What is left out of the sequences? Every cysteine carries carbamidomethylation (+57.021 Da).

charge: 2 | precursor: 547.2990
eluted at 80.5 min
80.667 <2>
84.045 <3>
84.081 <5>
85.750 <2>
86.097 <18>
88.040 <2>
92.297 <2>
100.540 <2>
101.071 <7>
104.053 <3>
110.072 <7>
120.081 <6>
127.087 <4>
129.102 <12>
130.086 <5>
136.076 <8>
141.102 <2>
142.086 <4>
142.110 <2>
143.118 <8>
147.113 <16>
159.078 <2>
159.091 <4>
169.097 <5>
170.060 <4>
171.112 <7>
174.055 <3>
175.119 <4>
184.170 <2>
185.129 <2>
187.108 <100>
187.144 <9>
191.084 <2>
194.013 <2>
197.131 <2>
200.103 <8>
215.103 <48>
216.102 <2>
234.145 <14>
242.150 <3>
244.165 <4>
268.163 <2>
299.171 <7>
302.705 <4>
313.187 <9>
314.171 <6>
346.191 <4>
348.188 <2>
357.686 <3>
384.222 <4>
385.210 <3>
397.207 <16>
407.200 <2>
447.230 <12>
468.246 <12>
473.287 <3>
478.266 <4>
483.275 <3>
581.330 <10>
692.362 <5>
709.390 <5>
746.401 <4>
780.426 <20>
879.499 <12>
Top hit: DVVAQLAYSK (99%)
PTMs: none; Elemental formula: C49H80N12O16; Theoretical neutral mass: 1092.5815 Da; Intensity explained: 76%; Bonds covered: 8 of 9; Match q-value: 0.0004; Protein: Large ribosomal subunit protein uL18 (rpl-5, P49405); Organism: Caenorhabditis elegans; Order taken from the database: D1-V2
Matched peaks:
m/z 187.108: a2
m/z 215.103: b2
m/z 780.426: y7
m/z 86.097: Imm-L/I
m/z 147.113: y1
m/z 397.207: y3
m/z 234.145: y2
m/z 468.246: y4
m/z 129.102: y1-H2O
m/z 879.499: y8
m/z 581.330: y5
m/z 313.187: int. AQL
m/z 200.103: int. AQ
m/z 136.076: Imm-Y
m/z 143.118: int. VA-CO
m/z 171.112: int. VA
m/z 101.071: Imm-Q
m/z 299.171: int. VAQ
m/z 314.171: b3
m/z 709.390: y6
m/z 130.086: y1-NH3
m/z 84.081: Imm-K-NH3
m/z 692.362: y6-NH3
m/z 384.222: int. AQLA
m/z 346.191: y6-H2O^2
m/z 242.150: int. QL
m/z 84.045: Imm-Q-NH3
m/z 385.210: b4
m/z 88.040: a1
m/z 185.129: int. LA

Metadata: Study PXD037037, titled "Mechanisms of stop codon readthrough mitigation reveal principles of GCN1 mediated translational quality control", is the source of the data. Species listed for the study: Caenorhabditis elegans and Homo sapiens. Digestion was done with trypsin. The peptide ions were fragmented by HCD; the mass spectrometer was Q Exactive HF.